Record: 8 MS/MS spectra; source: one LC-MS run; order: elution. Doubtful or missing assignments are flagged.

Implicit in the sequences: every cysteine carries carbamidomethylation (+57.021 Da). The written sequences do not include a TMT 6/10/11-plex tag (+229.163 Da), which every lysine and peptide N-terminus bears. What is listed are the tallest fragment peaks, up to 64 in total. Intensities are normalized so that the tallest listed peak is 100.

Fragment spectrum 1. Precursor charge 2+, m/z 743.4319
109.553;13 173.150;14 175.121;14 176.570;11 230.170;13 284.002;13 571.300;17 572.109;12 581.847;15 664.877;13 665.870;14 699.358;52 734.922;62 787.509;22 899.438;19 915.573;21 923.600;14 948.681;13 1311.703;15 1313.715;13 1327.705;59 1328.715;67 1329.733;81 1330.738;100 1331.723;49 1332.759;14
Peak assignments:
- 175.121: y1 +R
- 571.300: y5
- 699.358: y7 +GA
- 899.438: y9 +AE
- 787.509: b3 +KAE
- 915.573: b5 +GA
- 734.922: prec-NH3^2+
- 230.170: cleaved tag
Assignment: KAEGAPNQGR (0.70)

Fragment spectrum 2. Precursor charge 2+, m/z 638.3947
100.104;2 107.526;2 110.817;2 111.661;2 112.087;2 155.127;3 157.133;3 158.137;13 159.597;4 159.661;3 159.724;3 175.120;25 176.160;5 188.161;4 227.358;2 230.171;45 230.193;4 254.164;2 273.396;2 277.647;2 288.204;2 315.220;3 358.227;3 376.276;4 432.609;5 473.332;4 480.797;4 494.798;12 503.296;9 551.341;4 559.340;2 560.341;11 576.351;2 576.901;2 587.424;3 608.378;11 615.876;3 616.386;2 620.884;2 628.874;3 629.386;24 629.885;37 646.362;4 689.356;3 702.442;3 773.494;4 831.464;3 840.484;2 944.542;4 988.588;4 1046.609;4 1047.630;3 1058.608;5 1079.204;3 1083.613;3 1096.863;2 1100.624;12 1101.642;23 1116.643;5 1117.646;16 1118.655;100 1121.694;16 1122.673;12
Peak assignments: -
Assignment: no peptide assigned

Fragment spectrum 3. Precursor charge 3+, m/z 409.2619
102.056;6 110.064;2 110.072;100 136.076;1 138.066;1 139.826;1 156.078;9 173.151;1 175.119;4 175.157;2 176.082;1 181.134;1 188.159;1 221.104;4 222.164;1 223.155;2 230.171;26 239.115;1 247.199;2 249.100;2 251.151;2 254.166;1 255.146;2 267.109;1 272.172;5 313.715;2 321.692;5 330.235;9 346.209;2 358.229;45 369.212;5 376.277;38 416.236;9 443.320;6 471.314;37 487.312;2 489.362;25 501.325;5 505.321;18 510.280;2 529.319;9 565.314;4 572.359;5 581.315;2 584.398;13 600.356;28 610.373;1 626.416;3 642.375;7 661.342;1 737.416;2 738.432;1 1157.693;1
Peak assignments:
- 376.277: y1 +K
- 489.362: y2 +L
- 626.416: y3 +H
- 313.715: y3^2+
- 416.236: b2 +GE
- 529.319: b3 +I
- 600.356: b4 +A
- 737.416: b5 +H
- 369.212: b5^2+
- 501.325: a3
- 572.359: a4
- 223.155: int. HL-CO
- 251.151: int. HL
- 102.056: Imm-E
- 110.072: Imm-H
- 230.171: cleaved tag
Assignment: GEIAHLK (0.60)

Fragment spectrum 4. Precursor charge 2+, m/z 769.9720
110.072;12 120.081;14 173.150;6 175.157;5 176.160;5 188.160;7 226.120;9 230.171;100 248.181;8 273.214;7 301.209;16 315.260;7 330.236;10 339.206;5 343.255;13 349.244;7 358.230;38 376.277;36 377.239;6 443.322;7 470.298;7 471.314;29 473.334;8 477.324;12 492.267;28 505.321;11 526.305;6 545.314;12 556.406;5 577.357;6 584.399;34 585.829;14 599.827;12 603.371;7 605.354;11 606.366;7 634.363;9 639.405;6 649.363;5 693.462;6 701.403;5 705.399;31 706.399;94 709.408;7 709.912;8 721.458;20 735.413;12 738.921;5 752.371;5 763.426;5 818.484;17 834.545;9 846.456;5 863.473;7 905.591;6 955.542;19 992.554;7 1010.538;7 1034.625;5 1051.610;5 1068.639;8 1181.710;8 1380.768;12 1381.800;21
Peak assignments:
- 376.277: y1 +K
- 505.321: y2 +E
- 634.363: y3 +E
- 705.399: y4 +A
- 818.484: y5 +L
- 955.542: y6 +H
- 1181.710: y8 +LL
- 358.230: b1 +Q
- 471.314: b2 +L
- 584.399: b3 +L
- 721.458: b4 +H
- 834.545: b5 +L
- 1034.625: b7 +AE
- 1051.610: y7-NH3
- 526.305: y7-NH3^2+
- 330.236: a1
- 443.322: a2
- 556.406: a3
- 693.462: a4
- 110.072: Imm-H
- 230.171: cleaved tag
Assignment: QLLHLAEEK (0.99)

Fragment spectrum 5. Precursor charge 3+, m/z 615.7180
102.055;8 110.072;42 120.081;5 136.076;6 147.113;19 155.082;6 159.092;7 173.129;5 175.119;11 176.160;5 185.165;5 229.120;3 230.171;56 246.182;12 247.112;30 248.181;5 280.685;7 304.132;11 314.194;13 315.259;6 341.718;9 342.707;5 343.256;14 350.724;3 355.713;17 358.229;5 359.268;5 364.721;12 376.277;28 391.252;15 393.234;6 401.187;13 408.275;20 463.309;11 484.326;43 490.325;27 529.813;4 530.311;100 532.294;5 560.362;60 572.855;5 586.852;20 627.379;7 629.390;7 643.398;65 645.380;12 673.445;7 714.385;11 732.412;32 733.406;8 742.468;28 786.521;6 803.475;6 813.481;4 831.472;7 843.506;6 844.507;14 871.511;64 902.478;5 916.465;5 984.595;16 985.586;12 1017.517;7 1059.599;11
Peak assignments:
- 376.277: y1 +K
- 463.309: y2 +S
- 560.362: y3 +P
- 280.685: y3^2+
- 673.445: y4 +L
- 343.256: b1 +L
- 408.275: b3^2+ +KD
- 530.311: b5^2+ +ED
- 586.852: b6^2+ +L
- 643.398: b7^2+ +L
- 315.259: a1
- 102.055: Imm-E
- 230.171: cleaved tag
Assignment: LKDEDLLPSK (0.99)

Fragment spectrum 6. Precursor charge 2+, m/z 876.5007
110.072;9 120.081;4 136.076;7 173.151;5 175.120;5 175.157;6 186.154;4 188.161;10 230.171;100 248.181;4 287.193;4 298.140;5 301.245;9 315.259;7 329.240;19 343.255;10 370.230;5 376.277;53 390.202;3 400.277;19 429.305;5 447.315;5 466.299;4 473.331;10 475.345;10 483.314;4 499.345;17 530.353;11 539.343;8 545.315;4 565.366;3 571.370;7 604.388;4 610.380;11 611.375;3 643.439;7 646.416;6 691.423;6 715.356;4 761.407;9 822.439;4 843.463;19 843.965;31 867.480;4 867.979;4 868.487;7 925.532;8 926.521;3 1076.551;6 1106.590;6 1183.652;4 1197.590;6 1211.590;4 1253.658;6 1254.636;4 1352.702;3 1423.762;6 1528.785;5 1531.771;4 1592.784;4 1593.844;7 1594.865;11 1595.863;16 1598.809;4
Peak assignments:
- 376.277: y1 +K
- 475.345: y2 +V
- 604.388: y3 +E
- 691.423: y4 +S
- 1106.590: y8
- 1253.658: y9 +F
- 1423.762: y11 +AV
- 329.240: b1 +V
- 400.277: b2 +A
- 499.345: b3 +V
- 646.416: b4 +F
- 301.245: a1
- 120.081: Imm-F
- 230.171: cleaved tag
Assignment: VAVFTENASEVK (0.99)

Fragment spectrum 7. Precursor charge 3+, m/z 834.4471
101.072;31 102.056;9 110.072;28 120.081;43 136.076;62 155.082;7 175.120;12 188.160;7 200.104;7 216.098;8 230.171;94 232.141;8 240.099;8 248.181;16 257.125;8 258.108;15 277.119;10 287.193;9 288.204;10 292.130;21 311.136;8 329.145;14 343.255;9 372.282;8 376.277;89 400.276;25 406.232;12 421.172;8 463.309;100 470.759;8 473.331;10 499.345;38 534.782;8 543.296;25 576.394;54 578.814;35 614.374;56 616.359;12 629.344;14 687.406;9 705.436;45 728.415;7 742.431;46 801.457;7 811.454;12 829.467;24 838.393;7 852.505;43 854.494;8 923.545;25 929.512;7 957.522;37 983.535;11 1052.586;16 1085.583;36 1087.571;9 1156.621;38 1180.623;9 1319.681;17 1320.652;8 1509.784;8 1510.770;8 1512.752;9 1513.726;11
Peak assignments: -
Assignment: unidentified
Several fragments fit a peptide of similar m/z: GIVDQSQQAYQEAFEISK (3+, m/z 833.78): y1 376.277, b2 400.276, y2 463.309, b3 499.345, y3 576.394, b4 614.374, y4 705.436, b5 742.431, b6 829.467, y5 852.505, y6 923.545, b7 957.522, y7 1052.586, b8 1085.583, b9 1156.621, b10 1319.681

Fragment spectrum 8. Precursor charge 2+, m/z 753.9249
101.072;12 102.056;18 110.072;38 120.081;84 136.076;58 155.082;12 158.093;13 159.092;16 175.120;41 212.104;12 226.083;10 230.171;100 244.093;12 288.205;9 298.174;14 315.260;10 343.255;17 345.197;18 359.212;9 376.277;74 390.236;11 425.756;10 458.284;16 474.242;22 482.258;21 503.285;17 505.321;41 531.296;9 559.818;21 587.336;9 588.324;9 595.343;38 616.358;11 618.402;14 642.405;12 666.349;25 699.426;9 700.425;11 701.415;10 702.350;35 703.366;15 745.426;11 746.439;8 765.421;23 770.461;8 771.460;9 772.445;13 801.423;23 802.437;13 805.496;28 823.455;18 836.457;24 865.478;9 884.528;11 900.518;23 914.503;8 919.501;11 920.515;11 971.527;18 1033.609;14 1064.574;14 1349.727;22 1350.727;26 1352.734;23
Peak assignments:
- 175.120: y1 +R
- 805.496: y7
- 920.515: y8 +D
- 1033.609: y9 +L
- 359.212: b1 +E
- 474.242: b2 +D
- 702.350: b4 +LD
- 801.423: b5 +V
- 914.503: b6 +L
- 971.527: b7 +G
- 158.093: y1-NH3
- 102.056: Imm-E
- 120.081: Imm-F
- 230.171: cleaved tag
Assignment: EDLDVLGLTFR (0.50); else EDIDVIGLTFR (0.50)

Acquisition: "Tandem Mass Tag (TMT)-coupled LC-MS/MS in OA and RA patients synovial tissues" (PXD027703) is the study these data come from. The sample was obtained from Homo sapiens. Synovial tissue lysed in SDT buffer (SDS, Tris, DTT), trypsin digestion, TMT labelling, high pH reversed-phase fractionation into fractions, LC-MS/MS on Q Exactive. The sample: run type: fraction series; material: synovial tissue; mixed groups: rheumatoid arthritis pools and osteoarthritis pools; extract: high pH reversed-phase peptide fraction. The digest was prepared with trypsin. The spectra come from Q Exactive, and fragmentation was by HCD.